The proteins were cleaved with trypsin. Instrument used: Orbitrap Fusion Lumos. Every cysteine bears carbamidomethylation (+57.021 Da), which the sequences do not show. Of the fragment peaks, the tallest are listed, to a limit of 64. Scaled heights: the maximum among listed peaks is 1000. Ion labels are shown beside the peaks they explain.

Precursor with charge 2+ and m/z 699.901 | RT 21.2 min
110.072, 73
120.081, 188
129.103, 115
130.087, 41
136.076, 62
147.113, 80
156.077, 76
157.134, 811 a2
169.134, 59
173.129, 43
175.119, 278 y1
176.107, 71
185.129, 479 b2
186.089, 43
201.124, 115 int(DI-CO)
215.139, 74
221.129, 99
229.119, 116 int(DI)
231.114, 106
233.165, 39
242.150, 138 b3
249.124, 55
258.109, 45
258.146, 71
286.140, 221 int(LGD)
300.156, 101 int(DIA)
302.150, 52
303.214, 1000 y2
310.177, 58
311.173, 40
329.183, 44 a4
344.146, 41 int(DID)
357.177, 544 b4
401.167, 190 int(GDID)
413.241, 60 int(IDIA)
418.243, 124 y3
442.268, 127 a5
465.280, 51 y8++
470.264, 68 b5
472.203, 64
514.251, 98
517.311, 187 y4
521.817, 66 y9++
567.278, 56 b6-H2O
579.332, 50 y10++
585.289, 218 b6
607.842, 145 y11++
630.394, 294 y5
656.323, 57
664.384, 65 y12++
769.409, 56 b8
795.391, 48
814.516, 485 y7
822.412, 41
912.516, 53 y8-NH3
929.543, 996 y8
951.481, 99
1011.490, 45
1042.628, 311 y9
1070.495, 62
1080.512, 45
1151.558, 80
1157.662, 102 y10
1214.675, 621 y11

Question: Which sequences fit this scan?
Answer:
- ALGDIDIAIVDKR, 0.99

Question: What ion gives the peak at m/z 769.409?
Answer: m/z 769.409 is b8: the first 8 residues (ALGDIDIA), charge 1+.

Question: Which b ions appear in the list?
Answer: b2, b3, b4, b5, b6 and b8.